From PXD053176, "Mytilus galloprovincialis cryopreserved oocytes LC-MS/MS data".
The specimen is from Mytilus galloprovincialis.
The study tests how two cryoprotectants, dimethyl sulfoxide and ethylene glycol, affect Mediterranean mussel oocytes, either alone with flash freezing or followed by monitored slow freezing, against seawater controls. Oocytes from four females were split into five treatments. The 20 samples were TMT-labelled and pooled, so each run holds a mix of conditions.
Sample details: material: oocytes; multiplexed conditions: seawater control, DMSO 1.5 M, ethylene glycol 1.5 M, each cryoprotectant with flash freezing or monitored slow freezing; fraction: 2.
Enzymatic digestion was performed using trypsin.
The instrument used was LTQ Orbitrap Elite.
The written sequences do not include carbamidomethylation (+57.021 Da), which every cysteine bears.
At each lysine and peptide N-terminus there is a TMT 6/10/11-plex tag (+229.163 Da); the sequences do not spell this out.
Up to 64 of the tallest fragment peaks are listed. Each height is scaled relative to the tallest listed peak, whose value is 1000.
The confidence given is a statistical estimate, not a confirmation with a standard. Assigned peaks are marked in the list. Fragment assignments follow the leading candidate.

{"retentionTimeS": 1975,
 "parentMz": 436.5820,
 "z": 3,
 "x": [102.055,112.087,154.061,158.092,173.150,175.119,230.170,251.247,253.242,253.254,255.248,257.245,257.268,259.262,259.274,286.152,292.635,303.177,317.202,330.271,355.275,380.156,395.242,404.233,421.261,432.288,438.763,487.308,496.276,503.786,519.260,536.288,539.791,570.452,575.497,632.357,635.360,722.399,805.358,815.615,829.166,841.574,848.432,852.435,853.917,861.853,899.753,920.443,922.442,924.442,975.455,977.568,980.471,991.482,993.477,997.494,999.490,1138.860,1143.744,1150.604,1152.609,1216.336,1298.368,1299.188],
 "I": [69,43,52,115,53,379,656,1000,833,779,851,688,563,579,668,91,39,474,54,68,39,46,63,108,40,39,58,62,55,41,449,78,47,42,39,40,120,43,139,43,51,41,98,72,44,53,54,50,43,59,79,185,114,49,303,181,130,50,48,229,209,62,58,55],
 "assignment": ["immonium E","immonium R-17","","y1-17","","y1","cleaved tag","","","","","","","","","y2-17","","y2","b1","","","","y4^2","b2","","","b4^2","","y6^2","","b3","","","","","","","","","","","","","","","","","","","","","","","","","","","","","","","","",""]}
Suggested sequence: SSDKEQR, probability 0.99
Formula: C48[13C]8H96N14[15N]2O19; Monoisotopic mass: 1306.7247 Da; Precursor error: -0.4 ppm; Share of listed intensity explained: 22%; Backbone bonds with an ion: 6 of 6; Precursor neutral mass: 1306.724 Da